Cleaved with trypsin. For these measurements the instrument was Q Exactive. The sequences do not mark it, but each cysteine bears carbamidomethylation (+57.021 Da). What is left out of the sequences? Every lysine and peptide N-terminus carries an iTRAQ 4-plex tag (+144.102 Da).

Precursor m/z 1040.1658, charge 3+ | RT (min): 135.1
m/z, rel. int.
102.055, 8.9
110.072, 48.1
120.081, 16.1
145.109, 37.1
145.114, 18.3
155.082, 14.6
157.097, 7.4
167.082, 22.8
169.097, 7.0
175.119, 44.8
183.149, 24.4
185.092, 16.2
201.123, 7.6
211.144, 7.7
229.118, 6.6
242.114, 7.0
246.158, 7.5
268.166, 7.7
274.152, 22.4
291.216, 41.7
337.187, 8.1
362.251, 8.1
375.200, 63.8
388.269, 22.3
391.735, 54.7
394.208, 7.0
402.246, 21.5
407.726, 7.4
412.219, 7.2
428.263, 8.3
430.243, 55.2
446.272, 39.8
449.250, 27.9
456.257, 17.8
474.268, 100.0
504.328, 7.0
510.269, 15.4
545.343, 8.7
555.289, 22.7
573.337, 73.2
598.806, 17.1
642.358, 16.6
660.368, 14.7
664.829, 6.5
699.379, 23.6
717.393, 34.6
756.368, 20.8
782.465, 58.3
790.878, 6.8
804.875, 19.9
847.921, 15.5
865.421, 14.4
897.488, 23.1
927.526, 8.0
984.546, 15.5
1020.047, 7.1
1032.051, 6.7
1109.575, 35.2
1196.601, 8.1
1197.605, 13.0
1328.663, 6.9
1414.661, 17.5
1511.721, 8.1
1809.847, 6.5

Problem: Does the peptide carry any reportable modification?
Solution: Yes, this peptide carries phosphorylation on S14.

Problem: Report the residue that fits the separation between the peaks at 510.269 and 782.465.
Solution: Between the peaks lies a gap of 272.196, matching lysine (K) with an iTRAQ 4-plex tag, for which the residue mass is 272.197.

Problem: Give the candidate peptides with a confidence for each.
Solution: ETVVSGPLGVEDIS[+79.9663]PSMSPDDKSFTR (prob. 0.99)

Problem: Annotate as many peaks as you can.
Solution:
- immonium E, 102.055
- immonium F, 120.081
- intact tag, 145.109
- internal-GP, 155.082
- internal-GV, 157.097
- internal-PS-H2O, 167.082
- y1+, 175.119
- internal-PL-CO, 183.149
- internal-PS, 185.092
- internal-TV, 201.123
- internal-PL, 211.144
- internal-VE, 229.118
- internal-SGP, 242.114
- a1+, 246.158
- internal-GPL, 268.166
- b1+, 274.152
- b2+, 375.200
- y5++, 391.735
- a3+, 446.272
- y6++, 449.250
- b3-H2O+, 456.257
- b3+, 474.268
- y4+, 510.269
- a4+, 545.343
- y8++, 555.289
- b4+, 573.337
- y9++, 598.806
- b5-H2O+, 642.358
- b5+, 660.368
- b6-H2O+, 699.379
- b6+, 717.393
- y12++, 756.368
- y5+, 782.465
- y13-H3PO4++, 790.878
- y6+, 897.488
- b8+, 927.526
- b9+, 984.546
- y8+, 1109.575
- y9+, 1196.601
- y12+, 1511.721

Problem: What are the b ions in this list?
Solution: b1, b2, b3, b4, b5, b6, b8 and b9.

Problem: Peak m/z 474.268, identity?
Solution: Peak m/z 474.268 -> b3+: the first 3 residues (ETV), charge 1+.

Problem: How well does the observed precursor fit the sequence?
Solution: Calculated m/z: 1040.1680; error: -2.1 ppm.

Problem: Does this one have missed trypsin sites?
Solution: The peptide has 1, after K22.